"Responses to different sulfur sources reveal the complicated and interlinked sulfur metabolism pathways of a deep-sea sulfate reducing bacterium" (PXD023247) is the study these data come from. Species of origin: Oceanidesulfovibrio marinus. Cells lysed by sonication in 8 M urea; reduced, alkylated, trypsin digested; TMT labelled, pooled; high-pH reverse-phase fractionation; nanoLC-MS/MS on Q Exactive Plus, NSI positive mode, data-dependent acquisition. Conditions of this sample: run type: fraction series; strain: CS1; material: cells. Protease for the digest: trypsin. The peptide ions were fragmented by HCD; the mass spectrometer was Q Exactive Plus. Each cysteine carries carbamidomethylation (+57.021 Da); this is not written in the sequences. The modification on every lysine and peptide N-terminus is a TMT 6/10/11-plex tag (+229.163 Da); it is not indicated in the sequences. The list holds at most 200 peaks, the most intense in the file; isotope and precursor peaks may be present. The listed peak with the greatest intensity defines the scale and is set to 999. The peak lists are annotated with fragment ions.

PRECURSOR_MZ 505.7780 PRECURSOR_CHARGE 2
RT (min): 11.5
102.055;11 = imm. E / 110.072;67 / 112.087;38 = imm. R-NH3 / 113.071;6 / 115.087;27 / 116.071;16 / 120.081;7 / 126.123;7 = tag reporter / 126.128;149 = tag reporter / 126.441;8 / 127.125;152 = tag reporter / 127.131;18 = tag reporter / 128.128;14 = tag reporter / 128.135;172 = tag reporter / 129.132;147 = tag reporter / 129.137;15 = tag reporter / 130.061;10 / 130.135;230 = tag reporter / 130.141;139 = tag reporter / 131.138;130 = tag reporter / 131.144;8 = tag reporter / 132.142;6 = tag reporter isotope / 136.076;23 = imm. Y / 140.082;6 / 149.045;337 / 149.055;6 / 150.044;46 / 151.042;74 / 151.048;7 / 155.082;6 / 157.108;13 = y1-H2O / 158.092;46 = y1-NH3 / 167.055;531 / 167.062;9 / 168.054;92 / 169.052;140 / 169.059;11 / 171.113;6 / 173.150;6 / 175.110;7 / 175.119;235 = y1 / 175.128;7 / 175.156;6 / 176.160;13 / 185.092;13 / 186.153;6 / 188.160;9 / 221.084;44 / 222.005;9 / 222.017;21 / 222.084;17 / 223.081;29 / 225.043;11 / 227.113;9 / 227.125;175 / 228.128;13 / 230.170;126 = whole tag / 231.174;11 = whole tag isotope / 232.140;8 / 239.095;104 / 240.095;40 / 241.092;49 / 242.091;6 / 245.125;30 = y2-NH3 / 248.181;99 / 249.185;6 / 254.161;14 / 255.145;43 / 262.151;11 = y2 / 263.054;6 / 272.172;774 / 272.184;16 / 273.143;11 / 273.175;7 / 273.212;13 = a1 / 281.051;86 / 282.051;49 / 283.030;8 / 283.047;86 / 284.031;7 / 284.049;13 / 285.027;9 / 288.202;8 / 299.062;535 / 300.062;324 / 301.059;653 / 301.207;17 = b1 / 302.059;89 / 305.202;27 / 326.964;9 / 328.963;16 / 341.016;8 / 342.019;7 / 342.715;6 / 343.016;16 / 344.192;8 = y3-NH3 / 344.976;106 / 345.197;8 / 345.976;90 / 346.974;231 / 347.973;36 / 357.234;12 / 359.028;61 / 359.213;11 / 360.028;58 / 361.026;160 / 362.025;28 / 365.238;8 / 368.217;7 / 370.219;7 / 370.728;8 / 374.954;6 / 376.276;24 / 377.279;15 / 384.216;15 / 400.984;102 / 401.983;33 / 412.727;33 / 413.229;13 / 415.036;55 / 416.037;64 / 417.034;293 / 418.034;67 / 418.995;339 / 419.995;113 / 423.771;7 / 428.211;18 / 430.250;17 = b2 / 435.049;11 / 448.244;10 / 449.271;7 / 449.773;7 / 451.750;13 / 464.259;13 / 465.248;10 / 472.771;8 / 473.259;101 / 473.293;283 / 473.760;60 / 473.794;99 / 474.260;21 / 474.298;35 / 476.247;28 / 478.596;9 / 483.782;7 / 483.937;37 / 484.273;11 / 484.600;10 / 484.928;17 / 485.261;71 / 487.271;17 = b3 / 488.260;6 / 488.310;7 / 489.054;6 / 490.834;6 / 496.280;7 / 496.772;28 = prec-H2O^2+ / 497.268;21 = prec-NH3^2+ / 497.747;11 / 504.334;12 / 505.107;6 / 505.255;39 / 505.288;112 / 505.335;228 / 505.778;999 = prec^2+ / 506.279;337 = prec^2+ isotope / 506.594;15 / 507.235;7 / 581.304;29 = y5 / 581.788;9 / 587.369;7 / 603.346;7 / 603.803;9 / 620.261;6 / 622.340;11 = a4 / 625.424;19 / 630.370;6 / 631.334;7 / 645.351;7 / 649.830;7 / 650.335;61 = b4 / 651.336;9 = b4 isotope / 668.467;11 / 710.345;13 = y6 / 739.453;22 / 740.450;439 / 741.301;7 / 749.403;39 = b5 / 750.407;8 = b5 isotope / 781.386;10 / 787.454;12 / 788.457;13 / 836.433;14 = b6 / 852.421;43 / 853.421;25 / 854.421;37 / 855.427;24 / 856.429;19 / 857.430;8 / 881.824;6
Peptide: AEGYVSR, good
Modified residues: only the fixed ones; Chemical formula: C41[13C]4H72N11[15N]O14; Monoisotopic mass: 1009.5395 Da; Intensity explained: 27%; Stretches of unproven order: none